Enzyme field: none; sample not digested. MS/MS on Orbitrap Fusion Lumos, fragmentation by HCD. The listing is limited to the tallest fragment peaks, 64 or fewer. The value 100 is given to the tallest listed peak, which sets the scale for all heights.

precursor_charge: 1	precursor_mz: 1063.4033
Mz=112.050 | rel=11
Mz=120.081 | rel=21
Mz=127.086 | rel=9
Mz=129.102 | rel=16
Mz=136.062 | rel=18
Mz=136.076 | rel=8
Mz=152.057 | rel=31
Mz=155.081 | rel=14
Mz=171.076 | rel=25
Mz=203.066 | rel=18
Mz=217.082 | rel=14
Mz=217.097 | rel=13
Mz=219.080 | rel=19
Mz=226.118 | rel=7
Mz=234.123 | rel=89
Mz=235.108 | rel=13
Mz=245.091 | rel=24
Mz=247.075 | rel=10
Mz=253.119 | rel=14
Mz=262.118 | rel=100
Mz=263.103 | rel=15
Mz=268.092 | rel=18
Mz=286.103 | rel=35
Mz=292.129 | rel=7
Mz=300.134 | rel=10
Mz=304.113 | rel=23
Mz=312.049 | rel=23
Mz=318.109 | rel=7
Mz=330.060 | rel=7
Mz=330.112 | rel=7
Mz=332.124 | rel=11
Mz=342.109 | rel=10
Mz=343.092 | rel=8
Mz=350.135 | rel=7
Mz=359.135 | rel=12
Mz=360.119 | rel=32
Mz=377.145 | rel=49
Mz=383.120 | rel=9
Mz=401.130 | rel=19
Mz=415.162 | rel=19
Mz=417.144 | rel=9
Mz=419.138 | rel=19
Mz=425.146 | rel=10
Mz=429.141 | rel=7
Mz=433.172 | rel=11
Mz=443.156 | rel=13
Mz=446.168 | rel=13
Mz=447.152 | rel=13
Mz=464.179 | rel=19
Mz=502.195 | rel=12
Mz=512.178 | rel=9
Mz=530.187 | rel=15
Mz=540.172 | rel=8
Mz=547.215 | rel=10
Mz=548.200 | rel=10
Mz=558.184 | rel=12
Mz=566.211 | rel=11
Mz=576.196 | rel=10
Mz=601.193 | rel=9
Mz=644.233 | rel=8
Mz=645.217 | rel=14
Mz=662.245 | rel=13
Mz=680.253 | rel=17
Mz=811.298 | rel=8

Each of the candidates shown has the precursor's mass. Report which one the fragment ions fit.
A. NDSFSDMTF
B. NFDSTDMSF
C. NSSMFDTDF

Candidate B. Matching the b and y ions to the spectrum gives 1 for A, 6 for B and 0 for C.

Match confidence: 99%
Annotated peaks:
253.119,y(2)
262.118,b(2)
377.145,b(3)
464.179,b(4)
680.253,b(6)
811.298,b(7)
235.108,y(2)-H2O
446.168,b(4)-H2O
447.152,b(4)-NH3
547.215,b(5)-H2O
548.200,b(5)-NH3
662.245,b(6)-H2O
234.123,a(2)
286.103,int DST-H2O
304.113,int DST
332.124,int FDS-H2O
350.135,int FDS
120.081,immonium F